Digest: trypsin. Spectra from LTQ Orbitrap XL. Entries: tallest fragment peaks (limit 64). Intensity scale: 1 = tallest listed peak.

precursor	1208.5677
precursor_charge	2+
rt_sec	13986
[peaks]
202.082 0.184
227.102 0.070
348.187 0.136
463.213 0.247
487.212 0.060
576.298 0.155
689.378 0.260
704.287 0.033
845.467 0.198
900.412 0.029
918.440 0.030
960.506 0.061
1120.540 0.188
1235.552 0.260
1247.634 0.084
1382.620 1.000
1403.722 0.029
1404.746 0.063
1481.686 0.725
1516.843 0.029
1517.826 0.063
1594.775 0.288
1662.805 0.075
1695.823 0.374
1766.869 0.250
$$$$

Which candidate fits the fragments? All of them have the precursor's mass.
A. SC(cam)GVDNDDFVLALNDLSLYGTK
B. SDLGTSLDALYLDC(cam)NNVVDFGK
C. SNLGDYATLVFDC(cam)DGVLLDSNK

C, SNLGDYATLVFDC(cam)DGVLLDSNK.

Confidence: 99%
Fragment assignments: b_2 202.082; y_3 348.187; y_4 463.213; b_5 487.212; y_5 576.298; y_6 689.378; b_7-NH3 704.287; y_8 845.467; y_9 960.506; y_10 1120.540; y_11 1235.552; y_12 1382.620; y_13 1481.686; y_14 1594.775; y_15 1695.823; y_16 1766.869